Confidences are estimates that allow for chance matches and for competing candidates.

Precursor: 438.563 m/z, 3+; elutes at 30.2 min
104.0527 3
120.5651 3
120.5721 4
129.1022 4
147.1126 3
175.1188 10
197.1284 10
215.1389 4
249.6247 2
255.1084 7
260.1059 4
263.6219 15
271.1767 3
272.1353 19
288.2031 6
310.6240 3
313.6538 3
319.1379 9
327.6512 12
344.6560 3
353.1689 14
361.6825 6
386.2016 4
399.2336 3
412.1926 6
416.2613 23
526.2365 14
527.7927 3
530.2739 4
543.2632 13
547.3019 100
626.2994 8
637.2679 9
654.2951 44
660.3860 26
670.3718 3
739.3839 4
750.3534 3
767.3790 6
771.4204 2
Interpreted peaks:
175.1188  y1+ +R
288.2031  y2+ +L
416.2613  y3+ +Q
547.3019  y4+ +M
660.3860  y5+ +I
412.1926  b3+ +[Delta:H(2)C(2)]-DRN
526.2365  b4+ +N
263.6219  b4++
654.2951  b5+ +Q
327.6512  b5++
767.3790  b6+ +I
271.1767  y2-NH3+
399.2336  y3-NH3+
530.2739  y4-NH3+
771.4204  y6-NH3+
255.1084  b4-NH3++
637.2679  b5-NH3+
319.1379  b5-NH3++
750.3534  b6-NH3+
626.2994  a5+
739.3839  a6+
260.1059  MQ internal
104.0527  Imm-M
Peptide: [Delta:H(2)C(2)]-DRNNQIMQLR [possible]
Neutral mass: 1312.667 Da

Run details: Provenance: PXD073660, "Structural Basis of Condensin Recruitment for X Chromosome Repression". Species of origin: Caenorhabditis elegans. Sample conditions: treatment: BS3 cross-linking; dose: 0.5 mM BS3; extract: in-gel trypsin digest of cross-linked bands. The proteins had been digested by trypsin. The spectra were recorded on Orbitrap Ascend.